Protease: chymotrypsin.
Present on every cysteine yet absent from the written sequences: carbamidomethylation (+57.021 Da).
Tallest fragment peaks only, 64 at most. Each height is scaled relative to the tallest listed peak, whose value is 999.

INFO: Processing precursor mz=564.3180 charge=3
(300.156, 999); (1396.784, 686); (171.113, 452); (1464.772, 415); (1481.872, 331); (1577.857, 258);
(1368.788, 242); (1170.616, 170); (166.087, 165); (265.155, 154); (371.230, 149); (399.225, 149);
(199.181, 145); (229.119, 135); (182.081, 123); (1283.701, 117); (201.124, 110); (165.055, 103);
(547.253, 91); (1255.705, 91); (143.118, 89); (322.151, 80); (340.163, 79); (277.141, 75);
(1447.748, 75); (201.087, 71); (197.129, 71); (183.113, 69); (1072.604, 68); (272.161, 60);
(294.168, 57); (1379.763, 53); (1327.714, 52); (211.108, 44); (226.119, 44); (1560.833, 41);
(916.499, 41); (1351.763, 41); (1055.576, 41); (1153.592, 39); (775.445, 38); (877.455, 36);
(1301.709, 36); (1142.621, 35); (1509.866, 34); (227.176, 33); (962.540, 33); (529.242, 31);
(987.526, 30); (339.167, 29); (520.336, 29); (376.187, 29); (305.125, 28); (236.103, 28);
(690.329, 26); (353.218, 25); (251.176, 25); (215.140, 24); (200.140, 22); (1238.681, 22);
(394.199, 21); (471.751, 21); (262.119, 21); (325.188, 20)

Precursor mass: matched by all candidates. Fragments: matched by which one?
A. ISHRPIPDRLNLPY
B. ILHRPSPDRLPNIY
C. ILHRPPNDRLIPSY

B, i.e. ILHRPSPDRLPNIY. Counting the matched b and y ions gives 8 for A, 12 for B and 7 for C.

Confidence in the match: firm, 99%
Peak assignments:
- 182.081: y1
- 199.181: a2
- 227.176: b2
- 325.188: internal-LPN
- 520.336: b4
- 775.445: y6
- 916.499: b8
- 987.526: y8
- 1055.576: b9-NH3
- 1072.604: b9
- 1153.592: y10-H2O
- 1327.714: y11
- 1368.788: a12
- 1379.763: b12-NH3
- 1396.784: b12
- 1447.748: y12-NH3
- 1464.772: y12
- 1481.872: a13
- 1509.866: b13
- 1560.833: y13-NH3
- 1577.857: y13